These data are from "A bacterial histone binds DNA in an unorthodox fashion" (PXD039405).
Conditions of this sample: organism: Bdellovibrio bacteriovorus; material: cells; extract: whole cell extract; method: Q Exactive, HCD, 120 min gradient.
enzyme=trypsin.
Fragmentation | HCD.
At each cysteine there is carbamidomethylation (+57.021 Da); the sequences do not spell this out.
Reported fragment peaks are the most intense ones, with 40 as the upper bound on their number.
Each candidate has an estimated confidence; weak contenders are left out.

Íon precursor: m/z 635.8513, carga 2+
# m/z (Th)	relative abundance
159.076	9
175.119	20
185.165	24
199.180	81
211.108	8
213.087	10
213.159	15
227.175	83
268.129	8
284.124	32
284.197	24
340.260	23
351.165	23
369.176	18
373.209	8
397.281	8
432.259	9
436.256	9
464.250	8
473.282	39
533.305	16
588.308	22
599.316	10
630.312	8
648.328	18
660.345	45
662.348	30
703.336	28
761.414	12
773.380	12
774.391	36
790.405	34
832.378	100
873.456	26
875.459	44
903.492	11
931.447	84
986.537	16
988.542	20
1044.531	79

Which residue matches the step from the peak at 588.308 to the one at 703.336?
The residue mass of aspartate (D) is 115.027, which matches the gap of 115.028.

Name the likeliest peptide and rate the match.
LLLVEDDQGLR (confidence 99%)

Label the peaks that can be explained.
175.119 is y1, 185.165 is internal LV-CO, 199.180 is a2, 213.159 is internal LV, 227.175 is b2, 340.260 is b3, 473.282 is y4, 588.308 is y5, 703.336 is y6, 832.378 is y7, 931.447 is y8, 1044.531 is y9
Probably mixed in: DPALNLSGTLDR [z=2] - 213.087 is b2, 284.124 is b3, 648.328 is y6, 761.414 is y7, 875.459 is y8, 988.542 is y9